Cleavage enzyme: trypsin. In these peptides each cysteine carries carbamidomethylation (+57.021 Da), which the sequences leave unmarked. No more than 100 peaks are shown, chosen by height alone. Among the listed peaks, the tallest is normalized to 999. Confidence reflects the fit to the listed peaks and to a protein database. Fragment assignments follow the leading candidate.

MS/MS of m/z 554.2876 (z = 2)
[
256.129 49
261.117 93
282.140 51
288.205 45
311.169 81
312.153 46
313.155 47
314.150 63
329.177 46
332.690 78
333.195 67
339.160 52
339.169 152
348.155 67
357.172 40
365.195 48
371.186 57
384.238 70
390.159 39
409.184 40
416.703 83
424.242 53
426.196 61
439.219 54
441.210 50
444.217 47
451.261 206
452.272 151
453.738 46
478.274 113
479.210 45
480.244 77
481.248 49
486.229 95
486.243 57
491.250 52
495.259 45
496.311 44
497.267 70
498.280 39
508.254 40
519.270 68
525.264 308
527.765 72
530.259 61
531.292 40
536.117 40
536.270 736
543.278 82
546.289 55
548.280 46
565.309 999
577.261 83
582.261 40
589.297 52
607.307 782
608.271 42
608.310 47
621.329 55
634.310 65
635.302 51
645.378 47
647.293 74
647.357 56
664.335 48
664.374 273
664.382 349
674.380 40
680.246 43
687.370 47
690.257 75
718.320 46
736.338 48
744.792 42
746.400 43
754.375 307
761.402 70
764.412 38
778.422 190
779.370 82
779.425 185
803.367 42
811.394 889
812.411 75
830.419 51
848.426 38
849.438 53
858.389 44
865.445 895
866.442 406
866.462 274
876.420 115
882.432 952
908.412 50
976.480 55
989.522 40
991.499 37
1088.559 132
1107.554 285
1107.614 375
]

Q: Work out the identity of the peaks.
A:
565.309  y(4)
865.445  y(7)
866.442  y(7) iso1
525.264  b(5)-H2O
664.374  y(5)
451.261  y(3)
778.422  y(6)
779.425  y(6) iso1
543.278  b(5)
332.690  y(5)++
761.402  y(6)-NH3
333.195  y(5)++ iso1
426.196  b(4)-H2O
647.357  y(5)-NH3
444.217  b(4)
548.280  y(4)-NH3
312.153  b(3)-H2O
288.205  y(2)
803.367  b(7)-NH3
848.426  y(7)-NH3

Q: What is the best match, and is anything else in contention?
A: ELSNVNYLR
Assignment confidence: good, 90%

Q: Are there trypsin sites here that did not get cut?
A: No.

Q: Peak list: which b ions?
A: b4 and b5.

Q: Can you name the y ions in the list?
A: y2, y3, y4, y5, y6 and y7.